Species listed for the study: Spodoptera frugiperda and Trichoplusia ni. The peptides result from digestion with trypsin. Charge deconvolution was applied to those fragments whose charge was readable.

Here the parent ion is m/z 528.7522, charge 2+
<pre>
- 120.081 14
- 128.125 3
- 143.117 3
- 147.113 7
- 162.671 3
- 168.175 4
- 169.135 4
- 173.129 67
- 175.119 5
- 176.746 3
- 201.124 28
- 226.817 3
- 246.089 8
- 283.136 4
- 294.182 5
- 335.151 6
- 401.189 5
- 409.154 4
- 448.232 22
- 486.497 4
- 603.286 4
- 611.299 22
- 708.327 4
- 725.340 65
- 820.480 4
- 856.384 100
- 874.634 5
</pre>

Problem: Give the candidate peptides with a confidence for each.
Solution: SLMNYLC(cam)R [0.99]

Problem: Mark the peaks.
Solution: 173.129 -> a2 | 175.119 -> y1 | 201.124 -> b2 | 246.089 -> int(MN) | 335.151 -> y2 | 409.154 -> int(MNY) | 448.232 -> y3 | 611.299 -> y4 | 725.340 -> y5 | 856.384 -> y6

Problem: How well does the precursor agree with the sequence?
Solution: The deviation from the calculated m/z of 528.7519 is +0.6 ppm.

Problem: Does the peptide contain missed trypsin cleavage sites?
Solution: It has none.

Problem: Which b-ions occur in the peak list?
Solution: b2.